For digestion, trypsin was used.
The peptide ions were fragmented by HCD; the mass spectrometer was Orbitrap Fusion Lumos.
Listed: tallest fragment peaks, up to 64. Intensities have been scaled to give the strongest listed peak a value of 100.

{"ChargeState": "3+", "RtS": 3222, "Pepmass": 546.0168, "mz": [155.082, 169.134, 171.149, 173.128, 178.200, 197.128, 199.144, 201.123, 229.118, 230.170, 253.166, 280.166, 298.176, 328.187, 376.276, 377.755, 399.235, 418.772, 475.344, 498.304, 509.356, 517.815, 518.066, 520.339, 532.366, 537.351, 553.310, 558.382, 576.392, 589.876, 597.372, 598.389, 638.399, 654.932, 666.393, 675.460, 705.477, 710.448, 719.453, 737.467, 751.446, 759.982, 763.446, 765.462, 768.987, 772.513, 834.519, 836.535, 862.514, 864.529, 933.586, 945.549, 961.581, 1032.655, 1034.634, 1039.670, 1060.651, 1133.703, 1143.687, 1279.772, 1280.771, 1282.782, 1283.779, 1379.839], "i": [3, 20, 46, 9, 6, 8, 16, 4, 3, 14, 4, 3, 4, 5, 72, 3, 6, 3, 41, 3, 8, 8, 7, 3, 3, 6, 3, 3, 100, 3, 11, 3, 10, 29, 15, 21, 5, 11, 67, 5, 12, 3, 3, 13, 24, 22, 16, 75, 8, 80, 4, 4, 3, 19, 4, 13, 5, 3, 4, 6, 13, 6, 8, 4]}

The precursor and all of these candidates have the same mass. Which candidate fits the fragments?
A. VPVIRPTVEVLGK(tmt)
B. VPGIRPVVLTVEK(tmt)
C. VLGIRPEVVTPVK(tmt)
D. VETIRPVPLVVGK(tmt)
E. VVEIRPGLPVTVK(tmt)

E, that is, VVEIRPGLPVTVK(tmt). In terms of matched b and y ions, the counts are 3 for A, 6 for B, 6 for C, 4 for D and 18 for E.

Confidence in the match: secure
What each peak is: [(155.08, "internal-PG"), (169.13, "internal-PV-28"), (171.15, "a2"), (173.13, "internal-VT-28"), (197.13, "internal-PV"), (199.14, "b2"), (201.12, "internal-VT"), (229.12, "internal-VE"), (230.17, "cleaved tag"), (280.17, "internal-PVT-18"), (298.18, "internal-PVT"), (328.19, "b3"), (376.28, "y1"), (377.76, "y5-18(2+)"), (399.24, "internal-EIR"), (475.34, "y2"), (498.30, "internal-VEIR"), (520.34, "y8(2+)"), (558.38, "y3-18"), (576.39, "y3"), (589.88, "y9-17(2+)"), (597.37, "b5"), (598.39, "y9(2+)"), (654.93, "y10(2+)"), (675.46, "y4"), (710.45, "y11-18(2+)"), (719.45, "y11(2+)"), (751.45, "b7"), (759.98, "y12-18(2+)"), (768.99, "y12(2+)"), (772.51, "y5"), (836.54, "a8"), (864.53, "b8"), (933.59, "a9"), (961.58, "b9"), (1032.66, "a10"), (1039.67, "y8"), (1060.65, "b10"), (1143.69, "b11-18")]